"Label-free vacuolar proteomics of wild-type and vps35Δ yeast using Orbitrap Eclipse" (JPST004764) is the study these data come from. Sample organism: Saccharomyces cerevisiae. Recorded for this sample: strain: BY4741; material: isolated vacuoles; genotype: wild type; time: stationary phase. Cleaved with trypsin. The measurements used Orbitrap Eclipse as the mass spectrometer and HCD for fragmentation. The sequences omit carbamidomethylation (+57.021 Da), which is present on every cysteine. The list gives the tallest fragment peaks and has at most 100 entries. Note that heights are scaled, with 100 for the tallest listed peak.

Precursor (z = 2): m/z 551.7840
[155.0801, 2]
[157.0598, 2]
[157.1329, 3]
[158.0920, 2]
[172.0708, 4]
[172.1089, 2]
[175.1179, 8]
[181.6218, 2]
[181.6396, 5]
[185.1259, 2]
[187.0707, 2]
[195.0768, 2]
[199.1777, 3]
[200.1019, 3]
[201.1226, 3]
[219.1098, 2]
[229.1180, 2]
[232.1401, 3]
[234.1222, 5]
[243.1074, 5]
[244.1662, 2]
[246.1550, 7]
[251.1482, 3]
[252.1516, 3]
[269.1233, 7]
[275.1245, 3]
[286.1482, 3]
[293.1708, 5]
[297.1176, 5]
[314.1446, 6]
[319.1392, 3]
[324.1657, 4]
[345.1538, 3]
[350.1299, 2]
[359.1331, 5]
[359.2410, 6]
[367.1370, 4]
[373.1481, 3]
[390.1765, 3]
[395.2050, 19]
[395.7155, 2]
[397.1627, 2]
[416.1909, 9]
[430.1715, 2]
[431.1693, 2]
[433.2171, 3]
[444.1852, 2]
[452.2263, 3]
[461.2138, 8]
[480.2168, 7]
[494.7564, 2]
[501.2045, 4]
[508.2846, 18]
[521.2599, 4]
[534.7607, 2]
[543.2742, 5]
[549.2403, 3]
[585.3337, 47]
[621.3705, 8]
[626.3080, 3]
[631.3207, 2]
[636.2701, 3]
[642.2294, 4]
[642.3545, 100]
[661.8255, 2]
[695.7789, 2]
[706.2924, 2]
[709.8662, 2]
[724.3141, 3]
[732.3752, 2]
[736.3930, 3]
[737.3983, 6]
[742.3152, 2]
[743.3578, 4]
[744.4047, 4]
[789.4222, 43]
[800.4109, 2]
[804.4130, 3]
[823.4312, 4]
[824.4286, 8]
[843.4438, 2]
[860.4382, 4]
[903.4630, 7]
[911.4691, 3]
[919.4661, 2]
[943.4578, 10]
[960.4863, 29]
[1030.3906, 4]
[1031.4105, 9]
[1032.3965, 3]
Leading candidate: AAGNFGPELAR
Probability: 99%
Intensity explained: 59%
Bonds covered: 8 of 10
Species: Saccharomyces cerevisiae
Precursor neutral mass: 1101.553 Da
Order not shown by the fragments: P7-E8
Fragment matches: 175.1179 (y1) | 246.1550 (y2) | 359.2410 (y3) | 585.3337 (y5) | 293.1708 (y5(2+)) | 642.3545 (y6) | 789.4222 (y7) | 903.4630 (y8) | 960.4863 (y9) | 200.1019 (b3) | 314.1446 (b4) | 461.2138 (b5) | 158.0920 (y1-NH3) | 943.4578 (y9-NH3) | 297.1176 (b4-NH3) | 444.1852 (b5-NH3) | 501.2045 (b6-NH3) | 172.1089 (a3) | 286.1482 (a4) | 433.2171 (a5) | 543.2742 (parent-NH3(2+)) | 155.0801 (int. GP) | 157.1329 (int. LA-CO) | 172.0708 (int. GN) | 185.1259 (int. LA) | 243.1074 (int. AGN) | 319.1392 (int. GNF) | 390.1765 (int. AGNF) | 416.1909 (int. NFGP)